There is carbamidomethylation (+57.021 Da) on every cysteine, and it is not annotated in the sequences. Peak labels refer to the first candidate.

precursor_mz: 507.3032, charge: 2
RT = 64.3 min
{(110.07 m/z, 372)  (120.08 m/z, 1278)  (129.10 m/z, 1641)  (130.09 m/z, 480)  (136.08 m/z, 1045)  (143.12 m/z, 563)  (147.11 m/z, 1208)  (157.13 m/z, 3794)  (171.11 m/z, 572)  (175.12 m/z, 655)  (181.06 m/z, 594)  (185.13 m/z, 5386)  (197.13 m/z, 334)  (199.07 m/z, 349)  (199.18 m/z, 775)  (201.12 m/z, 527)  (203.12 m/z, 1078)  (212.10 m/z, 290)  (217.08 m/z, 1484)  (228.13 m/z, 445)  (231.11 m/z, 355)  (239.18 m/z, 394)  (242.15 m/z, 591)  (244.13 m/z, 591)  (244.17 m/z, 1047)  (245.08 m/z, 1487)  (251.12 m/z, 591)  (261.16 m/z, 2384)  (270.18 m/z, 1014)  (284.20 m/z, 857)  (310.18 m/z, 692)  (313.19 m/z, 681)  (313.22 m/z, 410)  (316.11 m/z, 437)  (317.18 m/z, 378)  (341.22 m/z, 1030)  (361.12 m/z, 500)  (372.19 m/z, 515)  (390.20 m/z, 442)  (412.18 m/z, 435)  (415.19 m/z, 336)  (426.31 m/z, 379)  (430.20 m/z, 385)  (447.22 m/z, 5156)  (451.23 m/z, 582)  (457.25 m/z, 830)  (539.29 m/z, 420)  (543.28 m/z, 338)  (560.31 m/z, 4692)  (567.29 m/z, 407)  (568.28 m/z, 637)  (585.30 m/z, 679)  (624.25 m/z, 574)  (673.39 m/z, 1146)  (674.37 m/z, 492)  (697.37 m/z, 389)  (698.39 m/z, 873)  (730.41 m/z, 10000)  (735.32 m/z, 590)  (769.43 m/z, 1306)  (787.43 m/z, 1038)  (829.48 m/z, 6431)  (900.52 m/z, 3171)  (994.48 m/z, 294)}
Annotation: y1-H2O = 129.10; y1-NH3 = 130.09; int(AV-CO) = 143.12; y1 = 147.11; a2 = 157.13; int(AV) = 171.11; b2 = 185.13; int(AVG) = 228.13; y2-NH3 = 244.13; y2 = 261.16; int(VGL) = 270.18; b3 = 284.20; a4 = 313.22; b4 = 341.22; y3-H2O = 372.19; y3 = 390.20; y4-NH3 = 430.20; y4 = 447.22; y5-NH3 = 543.28; y5 = 560.31; y6 = 673.39; y7 = 730.41; y8 = 829.48; y9 = 900.52
Sequence: LAVGLIGENK
Conf.: 99%
Runners-up: none in contention
Modifications: none; Elemental formula: C45H80N12O14; Theoretical neutral mass: 1012.5917 Da; Explained intensity: 67%; Bond coverage: 9 of 9; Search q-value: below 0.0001; From protein: 3-hydroxyacyl-CoA dehydrogenase type-2 (g.21174, A0A1B6F172); Measured neutral mass: 1012.592 Da; Stretches of unproven order: none
Likely interfering peptide: DEAIQFYK [z=2] - b2 = 245.08; y2 = 310.18; b3 = 316.11; y3 = 457.25; y4 = 585.30; y5 = 698.39; y6 = 769.43

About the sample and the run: Experimental condition: organism: Cuerna striata; material: spermatostyles (pooled from several males); extract: SDS-PAGE gel slice, in-gel tryptic digest; fraction: gel slice 4. Peptides were produced with trypsin as the protease. These spectra were measured on Orbitrap Fusion Lumos.